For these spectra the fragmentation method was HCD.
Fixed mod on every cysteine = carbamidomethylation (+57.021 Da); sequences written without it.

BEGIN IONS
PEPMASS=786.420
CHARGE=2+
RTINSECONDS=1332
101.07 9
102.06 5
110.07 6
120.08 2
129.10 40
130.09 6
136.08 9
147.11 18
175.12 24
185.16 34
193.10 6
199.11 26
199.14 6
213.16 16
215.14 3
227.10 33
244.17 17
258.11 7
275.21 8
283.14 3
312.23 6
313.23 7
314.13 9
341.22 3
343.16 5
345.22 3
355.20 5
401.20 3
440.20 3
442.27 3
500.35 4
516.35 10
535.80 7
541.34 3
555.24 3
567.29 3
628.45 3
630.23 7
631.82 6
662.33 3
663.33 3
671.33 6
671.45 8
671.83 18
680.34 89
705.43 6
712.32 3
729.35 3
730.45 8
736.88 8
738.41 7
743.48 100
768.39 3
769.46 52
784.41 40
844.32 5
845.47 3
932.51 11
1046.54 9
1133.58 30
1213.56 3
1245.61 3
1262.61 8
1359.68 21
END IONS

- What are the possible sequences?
  - VLPESNSDVDQLKK	confident

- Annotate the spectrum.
  147.11 y1+, 275.21 y2+, 516.35 y4+, 730.45 y6+, 845.47 y7+, 932.51 y8+, 1046.54 y9+, 1133.58 y10+, 567.29 y10++, 1262.61 y11+, 631.82 y11++, 1359.68 y12+, 680.34 y12++, 736.88 y13++, 213.16 b2+, 129.10 y1-H2O+, 130.09 y1-NH3+, 1245.61 y11-NH3+, 671.33 y12-H2O++, 671.83 y12-NH3++, 185.16 a2+, 314.13 PES internal, 343.16 VDQ internal, 101.07 imm Q, 102.06 imm E

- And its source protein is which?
  Protection of telomeres protein 1 (POT1, Q9NUX5), residues 277 to 290.

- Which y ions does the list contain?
  y1, y2, y4, y6, y7, y8, y9, y10, y11, y12 and y13.

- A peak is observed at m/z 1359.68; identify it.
  That peak, m/z 1359.68, is y12+: the last 12 residues (PESNSDVDQLKK), charge 1+.